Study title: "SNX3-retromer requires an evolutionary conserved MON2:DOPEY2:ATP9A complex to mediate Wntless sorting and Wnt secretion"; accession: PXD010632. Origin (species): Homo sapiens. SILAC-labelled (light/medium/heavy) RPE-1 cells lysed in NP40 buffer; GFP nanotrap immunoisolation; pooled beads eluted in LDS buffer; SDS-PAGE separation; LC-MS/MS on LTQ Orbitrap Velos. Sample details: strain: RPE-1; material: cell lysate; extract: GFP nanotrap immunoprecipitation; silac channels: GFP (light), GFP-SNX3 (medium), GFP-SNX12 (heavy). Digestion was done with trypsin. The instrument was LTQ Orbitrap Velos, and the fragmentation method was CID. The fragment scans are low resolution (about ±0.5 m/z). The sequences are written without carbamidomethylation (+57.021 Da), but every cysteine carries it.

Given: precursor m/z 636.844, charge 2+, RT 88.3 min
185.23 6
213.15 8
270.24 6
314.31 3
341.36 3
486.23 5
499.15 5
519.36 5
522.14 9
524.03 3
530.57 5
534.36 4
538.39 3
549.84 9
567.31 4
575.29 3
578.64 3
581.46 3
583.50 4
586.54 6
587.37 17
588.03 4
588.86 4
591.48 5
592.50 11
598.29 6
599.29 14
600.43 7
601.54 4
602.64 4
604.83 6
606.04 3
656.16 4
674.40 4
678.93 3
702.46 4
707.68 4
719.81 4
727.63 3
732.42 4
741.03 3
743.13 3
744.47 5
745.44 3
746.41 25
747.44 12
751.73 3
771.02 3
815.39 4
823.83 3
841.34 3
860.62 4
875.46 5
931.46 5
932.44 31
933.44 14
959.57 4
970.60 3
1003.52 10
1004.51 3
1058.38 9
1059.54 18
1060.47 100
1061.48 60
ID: VIGAGEFGEVYK[Label:2H(4)] (near certain)
PTMs: a SILAC label on K12; Theoretical neutral mass: 1271.6700 Da; Intensity explained: 62%; Cleavages seen: 8 of 11; Precursor neutral mass: 1271.673 Da
What each peak is:
185.23,a2
213.15,b2
270.24,b3
314.31,y2
341.36,b4
587.37,y11++
599.29,y5
600.43,y5 isotope
674.40,b7
746.41,y6
747.44,y6 isotope
875.46,y7
931.46,a10
932.44,y8
933.44,y8 isotope
959.57,b10
1003.52,y9
1004.51,y9 isotope
1060.47,y10
1061.48,y10 isotope